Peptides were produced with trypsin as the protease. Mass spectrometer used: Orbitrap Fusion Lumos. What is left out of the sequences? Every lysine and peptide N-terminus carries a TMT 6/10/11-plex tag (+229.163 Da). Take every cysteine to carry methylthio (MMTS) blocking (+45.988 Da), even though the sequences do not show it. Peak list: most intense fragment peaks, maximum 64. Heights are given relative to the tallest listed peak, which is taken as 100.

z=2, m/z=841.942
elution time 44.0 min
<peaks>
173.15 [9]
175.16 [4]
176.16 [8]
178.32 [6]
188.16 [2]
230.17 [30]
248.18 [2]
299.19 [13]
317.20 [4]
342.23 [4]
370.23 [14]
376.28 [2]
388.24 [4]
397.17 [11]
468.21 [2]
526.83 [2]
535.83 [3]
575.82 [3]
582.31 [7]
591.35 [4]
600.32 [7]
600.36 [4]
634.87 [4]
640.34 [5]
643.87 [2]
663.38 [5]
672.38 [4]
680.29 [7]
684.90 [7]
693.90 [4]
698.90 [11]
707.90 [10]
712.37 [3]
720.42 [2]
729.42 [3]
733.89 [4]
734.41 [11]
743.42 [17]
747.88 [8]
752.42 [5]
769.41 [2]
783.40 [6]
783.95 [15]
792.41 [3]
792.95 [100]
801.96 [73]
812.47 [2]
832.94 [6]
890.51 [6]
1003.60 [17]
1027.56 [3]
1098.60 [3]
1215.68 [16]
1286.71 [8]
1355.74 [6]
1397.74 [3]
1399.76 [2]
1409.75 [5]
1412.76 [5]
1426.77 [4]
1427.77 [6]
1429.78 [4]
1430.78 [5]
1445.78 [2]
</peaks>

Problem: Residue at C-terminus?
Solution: Valine (V)

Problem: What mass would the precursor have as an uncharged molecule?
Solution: Computed: 1681.869 Da. Method: (m/z − 1.00728) × 2.

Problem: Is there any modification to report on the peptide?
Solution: Yes, it is modified: phosphorylation on S1.

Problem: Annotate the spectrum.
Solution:
792.95	precursor-H3PO4(2+)
230.17	whole tag
1003.60	y8
1215.68	y10
370.23	b2-H3PO4
734.41	b11-H3PO4(2+)
397.17	b1
698.90	b10-H3PO4(2+)
747.88	b10(2+)
1286.71	y11
582.31	b4-H3PO4
680.29	b4
832.94	precursor-H2O(2+)
783.40	b11(2+)
890.51	y7
640.34	b7(2+)
663.38	b9-H3PO4(2+)
634.87	b8-H3PO4(2+)
591.35	b7-H3PO4(2+)
712.37	b9(2+)
575.82	b6(2+)
526.83	b6-H3PO4(2+)
468.21	b2
812.47	PDLKE internal

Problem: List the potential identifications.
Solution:
1. S[+79.9663]APDLKESGAAV - almost certain, 99%

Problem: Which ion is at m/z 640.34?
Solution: The peak at m/z 640.34 is b7(2+): the first 7 residues (SAPDLKE), charge 2+.